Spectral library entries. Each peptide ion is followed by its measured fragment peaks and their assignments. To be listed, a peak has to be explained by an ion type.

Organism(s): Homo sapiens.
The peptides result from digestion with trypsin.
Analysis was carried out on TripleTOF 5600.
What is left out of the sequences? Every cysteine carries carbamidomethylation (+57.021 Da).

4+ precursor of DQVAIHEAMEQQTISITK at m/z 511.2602
84.045 30 E-H2O immonium
86.096 49 L/I immonium
101.069 31 Q immonium
147.114 20 y(1)
201.122 18 internal-IS
230.149 13 y(2)-H2O
244.092 100 b(2)
248.156 23 y(2)
267.106 17 internal-HE
343.158 31 b(3)
361.238 18 y(3)
448.273 62 y(4)
451.229 22 internal-AIHE
469.187 17 internal-HEAM
498.242 13 b(9)(2+)
561.370 45 y(5)
647.327 39 b(6)-NH3
662.406 46 y(6)
772.450 13 y(7)-H2O
773.455 20 y(7)-NH3
790.468 18 y(7)
793.379 16 b(7)
864.415 43 b(8)
995.475 38 b(9)
1124.486 21 b(10)
Match confidence: 99%

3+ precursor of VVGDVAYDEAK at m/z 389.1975
84.080 11 K-NH3 immonium
129.102 15 y(1)-H2O
136.074 32 Y immonium
313.146 12 y(5)(2+)
329.180 20 y(3)-H2O
343.199 20 a(4)
347.193 10 y(3)
353.181 6 b(4)-H2O
371.195 39 b(4)
408.138 13 internal-YDE
442.264 16 a(5)
444.211 7 y(4)-H2O
462.222 44 y(4)
470.253 25 b(5)
541.297 13 b(6)
625.277 100 y(5)
696.309 15 y(6)
Match confidence: 95%

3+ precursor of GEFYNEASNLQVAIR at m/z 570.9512
86.094 75 L/I immonium
120.080 50 F immonium
136.074 45 Y immonium
159.074 19 a(2)
175.119 36 y(1)
288.203 27 y(2)
315.129 19 internal-NEA
334.140 22 b(3)
359.239 86 y(3)
458.301 100 y(4)
586.377 92 y(5)
699.455 42 y(6)
740.294 34 b(6)
813.493 38 y(7)
900.511 36 y(8)
971.566 47 y(9)
Match confidence: 99%

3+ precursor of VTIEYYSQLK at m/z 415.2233
84.081 8 K-NH3 immonium
86.094 34 L/I immonium
129.103 11 y(1)-H2O
136.074 63 Y immonium
173.129 10 a(2)
183.109 12 b(2)-H2O
201.121 15 b(2)
215.139 13 internal-TI
216.096 22 internal-SQ
242.148 9 internal-QL
260.199 9 y(2)
296.196 29 b(3)-H2O
319.679 10 y(5)(2+)
371.230 12 y(3)-NH3
425.233 10 b(4)-H2O
443.249 27 b(4)
458.267 10 y(4)-NH3
475.286 100 y(4)
492.246 12 internal-YSQL
588.304 12 b(5)-H2O
606.319 22 b(5)
638.351 28 y(5)
801.418 14 y(6)
930.445 15 y(7)
Match confidence: 99%